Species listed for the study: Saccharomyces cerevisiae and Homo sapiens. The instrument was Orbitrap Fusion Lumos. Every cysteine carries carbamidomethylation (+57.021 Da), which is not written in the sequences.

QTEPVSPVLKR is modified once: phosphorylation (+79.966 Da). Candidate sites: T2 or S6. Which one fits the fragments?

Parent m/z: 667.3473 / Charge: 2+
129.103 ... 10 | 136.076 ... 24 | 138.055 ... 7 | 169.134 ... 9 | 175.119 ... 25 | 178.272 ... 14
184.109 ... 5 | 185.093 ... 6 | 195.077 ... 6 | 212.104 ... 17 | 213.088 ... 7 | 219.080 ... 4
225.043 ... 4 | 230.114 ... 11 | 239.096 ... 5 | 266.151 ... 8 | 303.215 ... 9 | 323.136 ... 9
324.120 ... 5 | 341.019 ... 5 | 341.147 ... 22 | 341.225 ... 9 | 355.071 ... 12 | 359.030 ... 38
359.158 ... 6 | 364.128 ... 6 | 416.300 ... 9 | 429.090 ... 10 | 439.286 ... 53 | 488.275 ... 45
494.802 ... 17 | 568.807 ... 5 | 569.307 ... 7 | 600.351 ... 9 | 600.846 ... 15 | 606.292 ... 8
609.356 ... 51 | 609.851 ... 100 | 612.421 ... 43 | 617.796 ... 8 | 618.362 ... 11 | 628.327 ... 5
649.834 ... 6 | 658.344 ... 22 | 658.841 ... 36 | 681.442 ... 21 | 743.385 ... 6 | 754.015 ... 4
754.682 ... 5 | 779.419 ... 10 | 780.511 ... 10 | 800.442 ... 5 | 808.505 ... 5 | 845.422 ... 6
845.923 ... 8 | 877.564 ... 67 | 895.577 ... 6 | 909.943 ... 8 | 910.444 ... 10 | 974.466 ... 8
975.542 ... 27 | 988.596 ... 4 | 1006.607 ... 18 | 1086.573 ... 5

Modification at S6 explains b(2) at 230.114, y(8)^2+ at 488.275 and y(8) at 975.542; modification at T2 does not. The site is S6: QTEPVS[+79.9663]PVLKR.

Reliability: 0.99
Peak annotations:
- 175.119: y(1)
- 303.215: y(2)
- 416.300: y(3)
- 612.421: y(5)
- 779.419: y(6)
- 975.542: y(8)
- 488.275: y(8)^2+
- 230.114: b(2)
- 359.158: b(3)
- 681.442: y(6)-H3PO4
- 341.225: y(6)-H3PO4^2+
- 780.511: y(7)-H3PO4
- 877.564: y(8)-H3PO4
- 439.286: y(8)-H3PO4^2+
- 1006.607: y(9)-H3PO4
- 1086.573: y(9)-H2O
- 212.104: b(2)-H2O
- 213.088: b(2)-NH3
- 341.147: b(3)-H2O
- 618.362: prec-H3PO4^2+
- 658.344: prec-H2O^2+
- 658.841: prec-NH3^2+
- 364.128: internal PVS[+79.9663]